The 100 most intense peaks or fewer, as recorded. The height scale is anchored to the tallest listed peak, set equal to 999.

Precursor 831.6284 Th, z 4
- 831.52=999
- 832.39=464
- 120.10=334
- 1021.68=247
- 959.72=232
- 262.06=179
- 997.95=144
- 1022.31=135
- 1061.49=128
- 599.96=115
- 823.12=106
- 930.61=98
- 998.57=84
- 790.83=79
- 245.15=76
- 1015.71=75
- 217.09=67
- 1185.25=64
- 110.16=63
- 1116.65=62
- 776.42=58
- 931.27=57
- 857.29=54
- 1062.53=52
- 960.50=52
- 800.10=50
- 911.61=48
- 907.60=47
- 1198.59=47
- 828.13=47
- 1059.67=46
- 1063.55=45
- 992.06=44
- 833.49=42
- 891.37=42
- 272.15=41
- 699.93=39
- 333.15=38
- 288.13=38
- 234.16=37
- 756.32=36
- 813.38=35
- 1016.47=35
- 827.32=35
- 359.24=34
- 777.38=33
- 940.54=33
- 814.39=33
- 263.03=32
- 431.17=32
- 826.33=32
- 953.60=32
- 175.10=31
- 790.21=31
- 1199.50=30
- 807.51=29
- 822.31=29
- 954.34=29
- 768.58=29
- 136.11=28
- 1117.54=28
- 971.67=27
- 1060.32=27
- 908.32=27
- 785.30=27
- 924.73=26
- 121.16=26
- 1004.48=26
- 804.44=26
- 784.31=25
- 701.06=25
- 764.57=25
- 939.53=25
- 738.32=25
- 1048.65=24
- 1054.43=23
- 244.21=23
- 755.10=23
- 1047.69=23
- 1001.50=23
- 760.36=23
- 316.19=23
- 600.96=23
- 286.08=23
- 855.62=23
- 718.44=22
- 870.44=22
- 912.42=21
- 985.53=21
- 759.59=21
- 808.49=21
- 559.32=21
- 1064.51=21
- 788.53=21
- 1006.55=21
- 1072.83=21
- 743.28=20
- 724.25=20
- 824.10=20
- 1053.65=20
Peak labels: 175.10 -> y1; 288.13 -> y2; 559.32 -> y5; 776.42 -> y7; 891.37 -> y8; 1004.48 -> y9; 1061.49 -> y10; 1198.59 -> y11; 599.96 -> y11²⁺; 699.93 -> y13²⁺; 764.57 -> y14²⁺; 800.10 -> y15²⁺; 907.60 -> y17²⁺; 1116.65 -> y21²⁺; 1185.25 -> y22²⁺; 828.13 -> y23³⁺; 857.29 -> y24³⁺; 911.61 -> y25³⁺; 930.61 -> y26³⁺; 959.72 -> y27³⁺; 997.95 -> y28³⁺; 1021.68 -> y29³⁺; 1059.67 -> y30³⁺; 262.06 -> b2; 333.15 -> b3; 316.19 -> b3-NH3; 431.17 -> b4-NH3; 738.32 -> b7-NH3; 234.16 -> a2; 827.32 -> prec-H2O⁴⁺; 110.16 -> immonium H; 120.10 -> immonium F; 136.11 -> immonium Y; 777.38 -> y7+i; 1062.53 -> y10+i; 1199.50 -> y11+i
Candidates, best first:
1) FNADSGYSIHSDSESQAETVHGLDGC[+57.0215]ASLLR, very strong
Modifications: carbamidomethylation on C26
Elemental formula: C138H211N41O53S
Explained intensity: 42%
Bond coverage: 22 of 30

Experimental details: Conditions of this sample: run type: standard; material: synthetic tryptic peptide pool. Instrument and fragmentation method: Orbitrap Fusion ETD, HCD. Fragment tolerance: 0.5 m/z. Sample: chemically synthesised peptides.